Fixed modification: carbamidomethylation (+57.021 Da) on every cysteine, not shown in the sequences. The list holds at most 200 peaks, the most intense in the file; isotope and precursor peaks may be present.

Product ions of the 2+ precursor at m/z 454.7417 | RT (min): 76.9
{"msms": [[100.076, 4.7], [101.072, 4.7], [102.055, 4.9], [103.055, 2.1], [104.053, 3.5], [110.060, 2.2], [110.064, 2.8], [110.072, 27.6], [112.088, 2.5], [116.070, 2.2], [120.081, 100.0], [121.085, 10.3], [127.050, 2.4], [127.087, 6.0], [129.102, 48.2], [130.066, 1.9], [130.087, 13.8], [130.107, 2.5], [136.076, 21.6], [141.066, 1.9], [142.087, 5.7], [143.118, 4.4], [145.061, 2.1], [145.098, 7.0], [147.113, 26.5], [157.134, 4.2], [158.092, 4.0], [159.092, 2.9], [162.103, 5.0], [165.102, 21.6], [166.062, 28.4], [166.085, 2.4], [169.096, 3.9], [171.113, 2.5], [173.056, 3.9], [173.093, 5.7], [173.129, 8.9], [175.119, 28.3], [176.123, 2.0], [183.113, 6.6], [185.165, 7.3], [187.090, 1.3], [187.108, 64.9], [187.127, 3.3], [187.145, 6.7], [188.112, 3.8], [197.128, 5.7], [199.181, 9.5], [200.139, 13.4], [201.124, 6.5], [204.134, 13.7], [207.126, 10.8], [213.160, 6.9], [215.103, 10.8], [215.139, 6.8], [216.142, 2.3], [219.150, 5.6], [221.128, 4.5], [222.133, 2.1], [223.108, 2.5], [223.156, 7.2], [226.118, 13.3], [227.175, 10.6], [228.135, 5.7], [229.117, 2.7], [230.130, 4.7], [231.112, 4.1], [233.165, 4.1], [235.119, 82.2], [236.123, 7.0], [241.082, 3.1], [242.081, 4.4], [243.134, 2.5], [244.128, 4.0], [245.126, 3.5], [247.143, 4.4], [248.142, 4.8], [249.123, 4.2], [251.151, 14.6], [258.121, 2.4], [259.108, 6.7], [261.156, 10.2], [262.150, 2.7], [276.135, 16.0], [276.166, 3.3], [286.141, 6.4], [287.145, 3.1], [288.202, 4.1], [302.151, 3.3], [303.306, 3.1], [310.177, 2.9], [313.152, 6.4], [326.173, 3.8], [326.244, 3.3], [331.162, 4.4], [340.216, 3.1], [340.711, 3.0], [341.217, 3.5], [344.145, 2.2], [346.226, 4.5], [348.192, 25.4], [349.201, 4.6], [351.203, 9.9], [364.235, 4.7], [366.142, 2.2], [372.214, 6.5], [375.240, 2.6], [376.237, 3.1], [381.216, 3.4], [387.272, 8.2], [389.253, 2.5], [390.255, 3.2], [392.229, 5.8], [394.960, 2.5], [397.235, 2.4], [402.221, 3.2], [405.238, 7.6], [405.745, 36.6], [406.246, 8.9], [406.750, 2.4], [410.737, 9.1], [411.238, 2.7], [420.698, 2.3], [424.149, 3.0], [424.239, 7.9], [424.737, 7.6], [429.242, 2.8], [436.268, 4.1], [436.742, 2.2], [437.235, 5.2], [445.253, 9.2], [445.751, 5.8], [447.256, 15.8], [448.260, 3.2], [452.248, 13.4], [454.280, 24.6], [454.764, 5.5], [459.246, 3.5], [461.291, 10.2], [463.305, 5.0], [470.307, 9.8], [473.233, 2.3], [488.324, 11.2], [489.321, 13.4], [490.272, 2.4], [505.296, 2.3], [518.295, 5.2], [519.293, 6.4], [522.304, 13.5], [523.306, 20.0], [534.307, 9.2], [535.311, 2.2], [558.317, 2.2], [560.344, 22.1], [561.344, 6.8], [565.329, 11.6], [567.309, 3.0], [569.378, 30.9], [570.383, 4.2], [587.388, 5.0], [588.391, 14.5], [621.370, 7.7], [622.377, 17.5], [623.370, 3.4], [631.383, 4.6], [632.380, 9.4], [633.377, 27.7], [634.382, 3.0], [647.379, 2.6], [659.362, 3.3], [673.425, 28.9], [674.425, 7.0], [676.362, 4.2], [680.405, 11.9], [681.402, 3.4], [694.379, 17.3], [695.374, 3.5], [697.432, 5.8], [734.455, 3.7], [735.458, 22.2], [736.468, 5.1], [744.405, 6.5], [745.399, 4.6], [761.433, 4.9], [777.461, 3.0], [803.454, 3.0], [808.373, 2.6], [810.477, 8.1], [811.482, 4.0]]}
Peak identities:
147.113  y1+
204.134  y2+
351.203  y3+
452.248  y4+
565.329  y5+
694.379  y6+
215.103  b2+
344.145  b3+
129.102  y1-H2O+
130.087  y1-NH3+
676.362  y6-H2O+
187.108  a2+
102.055  Imm-E
120.081  Imm-F
121.085  Imm-F isotope
130.107  y1-H2O+ isotope
188.112  a2+ isotope
Assignment: DVEITFGK
Conf.: 99%
Elemental formula: C41H65N9O14
Theoretical neutral mass: 907.4651 Da
Matched intensity: 22%
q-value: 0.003
Stretches of unproven order: D1-V2

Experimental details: The sample was digested using trypsin. Ion dissociation was performed by HCD.